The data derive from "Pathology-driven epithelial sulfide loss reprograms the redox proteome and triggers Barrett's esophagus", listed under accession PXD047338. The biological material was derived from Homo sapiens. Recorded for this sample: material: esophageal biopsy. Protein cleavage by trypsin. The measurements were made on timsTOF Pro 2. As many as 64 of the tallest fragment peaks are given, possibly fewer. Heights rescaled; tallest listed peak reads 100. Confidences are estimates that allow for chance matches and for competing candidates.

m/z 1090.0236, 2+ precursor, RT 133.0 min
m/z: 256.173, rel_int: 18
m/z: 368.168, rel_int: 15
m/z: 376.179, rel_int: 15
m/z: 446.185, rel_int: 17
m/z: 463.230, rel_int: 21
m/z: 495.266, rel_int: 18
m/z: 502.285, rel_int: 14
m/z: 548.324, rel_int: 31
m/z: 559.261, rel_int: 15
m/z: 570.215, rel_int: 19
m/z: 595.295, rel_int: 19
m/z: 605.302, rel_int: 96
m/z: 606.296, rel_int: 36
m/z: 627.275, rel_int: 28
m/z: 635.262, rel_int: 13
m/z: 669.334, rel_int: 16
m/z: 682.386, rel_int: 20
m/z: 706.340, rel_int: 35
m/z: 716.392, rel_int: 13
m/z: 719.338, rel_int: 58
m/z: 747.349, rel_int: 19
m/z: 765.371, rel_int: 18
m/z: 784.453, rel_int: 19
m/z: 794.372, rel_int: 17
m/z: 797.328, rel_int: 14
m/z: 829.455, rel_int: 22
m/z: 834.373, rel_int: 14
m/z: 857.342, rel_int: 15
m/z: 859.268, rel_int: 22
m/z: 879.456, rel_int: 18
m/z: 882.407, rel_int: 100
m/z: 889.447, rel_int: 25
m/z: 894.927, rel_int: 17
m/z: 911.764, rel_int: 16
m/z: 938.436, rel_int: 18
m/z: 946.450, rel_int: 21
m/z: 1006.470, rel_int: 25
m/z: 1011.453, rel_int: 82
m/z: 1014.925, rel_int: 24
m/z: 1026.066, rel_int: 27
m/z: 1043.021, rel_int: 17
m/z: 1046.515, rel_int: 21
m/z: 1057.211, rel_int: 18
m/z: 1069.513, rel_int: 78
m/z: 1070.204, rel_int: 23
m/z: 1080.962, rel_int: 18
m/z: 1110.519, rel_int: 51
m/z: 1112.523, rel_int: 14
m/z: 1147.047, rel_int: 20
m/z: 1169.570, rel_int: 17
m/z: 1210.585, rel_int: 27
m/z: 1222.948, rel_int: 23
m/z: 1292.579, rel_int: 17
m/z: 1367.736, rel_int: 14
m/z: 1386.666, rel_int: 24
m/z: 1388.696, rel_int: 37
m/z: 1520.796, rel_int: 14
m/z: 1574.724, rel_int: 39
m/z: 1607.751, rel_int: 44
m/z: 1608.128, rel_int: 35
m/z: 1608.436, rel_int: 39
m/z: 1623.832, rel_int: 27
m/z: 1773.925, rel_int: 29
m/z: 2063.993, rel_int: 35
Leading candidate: SAATDIFSYLVEYNPSM[+15.9949]VR
ID confidence: confident, 99%
Modifications: oxidation on M17
Formula: C97H147N23O32S
Calculated mass: 2178.0303 Da
Bond coverage: 9 of 18
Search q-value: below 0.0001
Source protein: Serine/threonine-protein phosphatase 4 regulatory subunit 3A (PPP4R3A, Q6IN85)
Precursor neutral mass: 2178.033 Da
Order not shown by the fragments: S1-D5, Y9-L10, P15-R19
Fragment assignments: {"y7": 882.407, "y5": 605.302, "y8": 1011.453, "b10": 1069.513, "y6": 719.338, "y9": 1110.519, "b14": 1574.724, "b7": 706.340, "y11": 1386.666, "y9-64": 1046.515, "y2-18": 256.173, "b5": 446.185, "b6": 559.261}